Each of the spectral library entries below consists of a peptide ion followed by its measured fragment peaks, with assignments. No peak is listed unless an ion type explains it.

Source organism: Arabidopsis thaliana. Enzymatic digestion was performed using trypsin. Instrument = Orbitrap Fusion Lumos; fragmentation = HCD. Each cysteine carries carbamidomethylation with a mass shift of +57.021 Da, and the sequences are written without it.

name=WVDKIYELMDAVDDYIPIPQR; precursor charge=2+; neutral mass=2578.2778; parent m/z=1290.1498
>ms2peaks
159.092[76] <immonium W>
175.119[130] <y1>
226.119[235] <int(PQ)>
244.129[438] <int(DK)>
258.160[296] <a2>
286.155[165] <b2>
339.203[55] <int(IPQ)>
343.198[62] <int(VDK)>
357.214[67] <int(DKI)>
383.205[202] <y3-NH3>
400.231[633] <y3>
401.182[146] <b3>
406.198[70] <int(IYE)>
512.253[75] <b4-NH3>
529.279[247] <b4>
593.344[63] <y5-NH3>
610.370[999] <y5>
614.368[102] <a5>
624.353[269] <b5-H2O>
642.364[512] <b5>
723.455[138] <y6>
805.427[165] <b6>
886.518[449] <y7>
1001.546[387] <y8>
1116.574[232] <y9>
1178.589[73] <b9>
1215.639[177] <y10>
1286.680[464] <y11>
1293.620[76] <b10>
1364.670[41] <b11>
1401.703[382] <y12>
1532.745[470] <y13>
1645.826[335] <y14>
1756.864[45] <y15-H2O>
1774.875[228] <y15>
1937.938[519] <y16>
ID confidence: near certain

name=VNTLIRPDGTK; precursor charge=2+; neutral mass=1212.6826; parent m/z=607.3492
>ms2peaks
129.102[999] <y1-H2O>
130.086[309] <y1-NH3>
147.113[590] <y1>
159.076[180] <int(GT)>
186.124[498] <a2>
197.092[193] <b2-NH3>
213.087[158] <int(PD)>
214.119[811] <b2>
216.098[132] <int(NT)>
297.157[202] <b3-H2O>
305.183[556] <y3>
315.167[397] <b3>
491.789[129] <y9-H2O^2>
500.794[327] <y9^2>
517.263[227] <y5>
548.811[190] <y10-H2O^2>
549.305[224] <y10-NH3^2>
557.817[725] <y10^2>
598.345[369] <precursor-H2O^2>
598.841[443] <precursor-NH3^2>
673.363[334] <y6>
697.433[165] <b6>
768.432[117] <y7-H2O>
786.450[637] <y7>
899.534[486] <y8>
909.519[557] <b8>
1000.581[880] <y9>
1067.586[175] <b10>
1114.624[332] <y10>
ID confidence: near certain

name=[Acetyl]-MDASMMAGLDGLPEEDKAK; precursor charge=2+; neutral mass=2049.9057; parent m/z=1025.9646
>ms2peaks
159.076[23] <int(AS)>
174.058[99] <b1>
187.071[19] <int(DA)>
218.150[51] <y2>
227.102[45] <int(PE)>
244.129[20] <int(DK)>
256.093[218] <int(DAS-H2O)>
274.104[63] <int(DAS)>
286.140[22] <int(GLD)>
289.086[301] <b2>
332.127[87] <a3>
346.245[107] <y3>
350.121[22] <int(SMM)>
356.147[75] <int(PEE)>
360.122[375] <b3>
419.160[34] <a4>
429.144[999] <b4-H2O>
447.155[420] <b4>
461.272[100] <y4>
471.173[179] <int(PEED)>
560.185[549] <b5-H2O>
572.306[19] <y5-H2O>
578.196[211] <b5>
590.315[83] <y5>
599.269[221] <int(PEEDK)>
670.305[111] <int(PEEDKA)>
709.237[134] <b6>
719.356[29] <y6>
780.273[63] <b7>
798.401[72] <y7-H2O>
816.411[771] <y7>
837.296[44] <b8>
929.493[50] <y8>
986.516[308] <y9>
1083.526[23] <y10-H2O>
1101.542[195] <y10>
1214.621[89] <y11>
1253.636[33] <y12-H2O>
1271.647[346] <y12>
1324.668[31] <y13-H2O>
1342.683[279] <y13>
1455.704[19] <y14-H2O>
1473.724[157] <y14>
1604.760[44] <y15>
1691.796[37] <y16>
ID confidence: near certain

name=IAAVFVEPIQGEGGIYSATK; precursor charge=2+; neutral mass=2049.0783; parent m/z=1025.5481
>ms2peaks
157.134[55] <a2>
183.149[104] <int(PI-CO)>
185.129[358] <b2>
211.144[116] <int(PI)>
219.150[152] <int(VF-CO)>
229.119[51] <int(VE)>
242.150[236] <int(IQ)>
247.145[258] <int(VF)>
248.160[70] <y2>
256.166[719] <b3>
318.182[156] <int(AVF)>
319.196[68] <y3>
327.240[244] <a4>
339.204[153] <int(PIQ)>
346.214[53] <int(VFV)>
355.235[222] <b4>
376.187[86] <int(FVE)>
389.219[327] <int(AAVF)>
406.231[164] <y4>
417.251[78] <int(AVFV)>
474.310[95] <a5>
502.304[196] <b5>
569.296[250] <y5>
660.846[72] <y13^2>
682.379[54] <y6>
739.403[87] <y7>
796.423[288] <y8>
925.466[78] <y9>
982.488[387] <y10>
1092.537[52] <y11-H2O>
1093.522[166] <y11-NH3>
1110.547[150] <y11>
1223.631[59] <y12>
1302.669[88] <y13-H2O>
1303.667[103] <y13-NH3>
1320.684[999] <y13>
1431.714[155] <y14-H2O>
1449.725[320] <y14>
1548.789[181] <y15>
1695.857[136] <y16>
1696.863[175] <y16 M+1>
ID confidence: near certain

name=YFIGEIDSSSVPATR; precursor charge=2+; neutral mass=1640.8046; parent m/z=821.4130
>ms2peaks
136.076[445] <immonium Y>
175.119[189] <y1>
283.145[999] <a2>
300.157[310] <int(IGE)>
311.140[736] <b2>
415.184[95] <int(GEID)>
427.232[186] <y4-NH3>
444.258[698] <y4>
543.326[78] <y5>
610.288[57] <b5>
630.359[115] <y6>
717.390[161] <y7>
804.423[459] <y8>
919.450[543] <y9>
1032.534[305] <y10>
1161.576[100] <y11>
1218.596[418] <y12>
1331.682[123] <y13>
ID confidence: near certain